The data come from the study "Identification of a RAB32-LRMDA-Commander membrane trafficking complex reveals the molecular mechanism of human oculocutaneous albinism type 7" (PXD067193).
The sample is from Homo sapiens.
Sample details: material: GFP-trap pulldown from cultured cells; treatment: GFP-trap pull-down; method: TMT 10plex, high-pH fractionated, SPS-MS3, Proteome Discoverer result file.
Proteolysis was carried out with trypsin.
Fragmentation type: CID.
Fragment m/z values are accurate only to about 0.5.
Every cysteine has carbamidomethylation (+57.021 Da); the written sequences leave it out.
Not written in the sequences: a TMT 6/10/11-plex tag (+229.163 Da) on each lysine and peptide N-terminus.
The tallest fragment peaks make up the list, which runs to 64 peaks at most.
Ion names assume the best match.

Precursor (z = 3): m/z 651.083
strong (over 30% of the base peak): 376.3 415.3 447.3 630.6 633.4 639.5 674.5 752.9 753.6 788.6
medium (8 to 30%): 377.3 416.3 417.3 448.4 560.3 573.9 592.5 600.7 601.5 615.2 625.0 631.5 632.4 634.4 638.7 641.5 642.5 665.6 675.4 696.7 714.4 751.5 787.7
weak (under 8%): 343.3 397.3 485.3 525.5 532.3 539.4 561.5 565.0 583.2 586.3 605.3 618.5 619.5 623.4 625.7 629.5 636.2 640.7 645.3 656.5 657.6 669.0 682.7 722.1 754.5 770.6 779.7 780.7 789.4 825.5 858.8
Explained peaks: 376.3 [y1 +K] | 447.3 [y2 +A] | 560.3 [y3 +L] | 674.5 [y4 +N] | 343.3 [b1 +L] | 539.4 [b3 +PV] | 751.5 [b5 +VL] | 532.3 [b8^2 +PQS] | 639.5 [b10^2 +TL] | 696.7 [b11^2 +N] | 752.9 [b12^2 +L] | 788.6 [b13^2 +A] | 573.9 [b9-18^2] | 630.6 [b10-18^2] | 377.3 [y1 isotope] | 448.4 [y2 isotope] | 675.4 [y4 isotope]
Sequence: LPVVLPQSTLNLAK, near certain, 99%
Mods: only the fixed ones
Molecular formula: C85[13C]8H161N19[15N]2O23
Backbone bonds with an ion: 8 of 13
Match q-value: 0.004
Source protein: Serine protease 23 (PRSS23, O95084)
Residues: 37-50
Organism: Homo sapiens